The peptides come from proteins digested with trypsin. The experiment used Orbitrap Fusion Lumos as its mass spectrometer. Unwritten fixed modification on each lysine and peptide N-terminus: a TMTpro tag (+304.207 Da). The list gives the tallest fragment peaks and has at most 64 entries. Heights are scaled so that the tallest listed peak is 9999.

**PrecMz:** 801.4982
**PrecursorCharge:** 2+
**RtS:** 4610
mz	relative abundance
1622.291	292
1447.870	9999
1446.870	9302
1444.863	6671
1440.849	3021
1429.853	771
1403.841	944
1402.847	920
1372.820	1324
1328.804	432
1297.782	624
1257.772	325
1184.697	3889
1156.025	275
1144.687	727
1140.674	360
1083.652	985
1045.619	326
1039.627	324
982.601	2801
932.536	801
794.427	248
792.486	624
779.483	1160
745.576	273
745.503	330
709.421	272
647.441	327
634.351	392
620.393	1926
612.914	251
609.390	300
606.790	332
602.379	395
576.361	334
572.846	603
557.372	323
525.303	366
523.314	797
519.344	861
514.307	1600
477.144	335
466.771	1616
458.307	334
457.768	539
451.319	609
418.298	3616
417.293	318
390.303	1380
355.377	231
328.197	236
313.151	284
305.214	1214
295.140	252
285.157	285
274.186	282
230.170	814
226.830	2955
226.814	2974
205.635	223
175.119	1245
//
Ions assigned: y1 +R at 175.12, y2 +V at 274.19, y4 +LA at 458.31, y5 +V at 557.37, y9 at 982.60, y10 +T at 1083.65, y11 +T at 1184.70, b1 +L at 418.30, b2 +T at 519.34, b3 +T at 620.39, b6 +PNT at 932.54, b7 +I at 1045.62, b8 +V at 1144.69, b9 +L at 1257.77, b10 +A at 1328.80, y3-NH3 at 328.20, b3-H2O at 602.38, a1 at 390.30, precursor-H2O++ at 792.49, internal TPN-H2O at 295.14, internal TPN at 313.15, internal PNTIV at 525.30, tag ion at 305.21
First choice: LTTPNTIVLAVR
Conf.: secure, 99%
Other candidates: none found
Calculated mass: 1600.9837 Da; Error: -1.1 ppm; Share of listed intensity explained: 31%; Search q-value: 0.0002; Neutral mass: 1600.982 Da; Residues whose order the peaks leave open: P4-T6